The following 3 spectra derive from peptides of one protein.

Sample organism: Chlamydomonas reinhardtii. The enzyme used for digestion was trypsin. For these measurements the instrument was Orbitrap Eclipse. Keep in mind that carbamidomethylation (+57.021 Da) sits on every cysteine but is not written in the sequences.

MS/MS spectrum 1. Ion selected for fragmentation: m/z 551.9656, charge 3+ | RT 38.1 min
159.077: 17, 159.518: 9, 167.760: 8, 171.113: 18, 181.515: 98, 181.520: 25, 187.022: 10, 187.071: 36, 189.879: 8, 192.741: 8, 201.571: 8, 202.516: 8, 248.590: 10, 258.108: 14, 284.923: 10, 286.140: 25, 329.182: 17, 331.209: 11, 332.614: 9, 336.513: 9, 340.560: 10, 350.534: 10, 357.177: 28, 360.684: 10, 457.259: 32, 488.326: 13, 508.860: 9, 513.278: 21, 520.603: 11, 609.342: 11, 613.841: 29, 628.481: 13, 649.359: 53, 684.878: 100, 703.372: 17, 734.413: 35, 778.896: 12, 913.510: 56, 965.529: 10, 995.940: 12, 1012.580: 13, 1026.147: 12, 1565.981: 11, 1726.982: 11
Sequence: GEVAADVVPLEKDVGR
P(correct): 99%
Fragment annotation: y3 at 331.209, y6 at 703.372, y8 at 913.510, y8++ at 457.259, y9 at 1012.580, y11++ at 613.841, y12++ at 649.359, y13++ at 684.878, y14++ at 734.413, b2 at 187.071, b3 at 286.140, b4 at 357.177, a2 at 159.077, a4 at 329.182, VA internal at 171.113, AAD internal at 258.108

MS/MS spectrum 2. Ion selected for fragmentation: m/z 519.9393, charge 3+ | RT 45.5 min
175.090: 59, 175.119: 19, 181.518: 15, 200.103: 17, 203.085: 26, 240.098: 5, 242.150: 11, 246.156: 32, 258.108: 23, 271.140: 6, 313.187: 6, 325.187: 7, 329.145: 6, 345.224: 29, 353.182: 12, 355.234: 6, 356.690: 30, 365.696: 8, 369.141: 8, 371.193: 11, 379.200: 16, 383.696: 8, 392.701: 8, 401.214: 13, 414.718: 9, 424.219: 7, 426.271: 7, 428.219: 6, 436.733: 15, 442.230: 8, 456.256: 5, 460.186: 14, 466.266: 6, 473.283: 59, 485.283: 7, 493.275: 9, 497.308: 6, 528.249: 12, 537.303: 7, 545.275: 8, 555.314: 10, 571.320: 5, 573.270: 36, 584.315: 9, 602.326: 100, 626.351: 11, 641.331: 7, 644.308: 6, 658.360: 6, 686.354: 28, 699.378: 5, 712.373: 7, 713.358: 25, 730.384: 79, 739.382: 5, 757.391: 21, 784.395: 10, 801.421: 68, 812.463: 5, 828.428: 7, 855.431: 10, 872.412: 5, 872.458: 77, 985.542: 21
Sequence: AMEGALLAAQEQVAR
P(correct): 99%
Fragment annotation: y1 at 175.119, y2 at 246.156, y3 at 345.224, y4 at 473.283, y5 at 602.326, y6 at 730.384, y6++ at 365.696, y7 at 801.421, y7++ at 401.214, y8 at 872.458, y8++ at 436.733, y9 at 985.542, y9++ at 493.275, b2 at 203.085, b5 at 460.186, b6 at 573.270, b7 at 686.354, b8 at 757.391, b9 at 828.428, y4-NH3 at 456.256, y5-H2O at 584.315, y6-H2O at 712.373, y6-NH3 at 713.358, y6-H2O++ at 356.690, y7-NH3 at 784.395, y7-NH3++ at 392.701, y8-NH3 at 855.431, y8-NH3++ at 428.219, b8-H2O at 739.382, a2 at 175.090, a6 at 545.275, a7 at 658.360, AQ internal at 200.103, QE-H2O internal at 240.098, GAL internal at 242.150, QE internal at 258.108, AAQ internal at 271.140, AQE internal at 329.145, GALL internal at 355.234, EGAL internal at 371.193

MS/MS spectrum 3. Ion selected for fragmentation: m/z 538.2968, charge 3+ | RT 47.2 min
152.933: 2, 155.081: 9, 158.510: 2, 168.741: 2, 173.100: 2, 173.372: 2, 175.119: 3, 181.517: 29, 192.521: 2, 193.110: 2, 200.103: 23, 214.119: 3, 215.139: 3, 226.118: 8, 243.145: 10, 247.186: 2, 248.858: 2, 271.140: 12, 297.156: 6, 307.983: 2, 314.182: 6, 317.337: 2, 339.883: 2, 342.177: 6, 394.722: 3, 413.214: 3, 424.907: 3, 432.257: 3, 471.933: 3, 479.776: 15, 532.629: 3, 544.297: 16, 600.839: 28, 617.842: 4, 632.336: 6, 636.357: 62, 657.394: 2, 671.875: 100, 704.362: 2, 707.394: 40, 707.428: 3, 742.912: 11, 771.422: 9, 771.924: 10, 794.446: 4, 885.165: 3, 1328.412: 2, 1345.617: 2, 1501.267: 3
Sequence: AGAAAALEGLRAEVTGR
P(correct): 99%
Fragment annotation: y1 at 175.119, y4 at 432.257, y6 at 632.336, y7++ at 394.722, y9++ at 479.776, y10++ at 544.297, y11++ at 600.839, y12++ at 636.357, y13++ at 671.875, y14++ at 707.394, y14+++ at 471.933, y15++ at 742.912, y16++ at 771.422, b3 at 200.103, b4 at 271.140, b5 at 342.177, b6 at 413.214, a4 at 243.145, a5 at 314.182, AAA internal at 214.119, y16++ 13C at 771.924

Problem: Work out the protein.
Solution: Uncharacterized protein (CHLRE_18g749797v5, A0A2K3CNK3).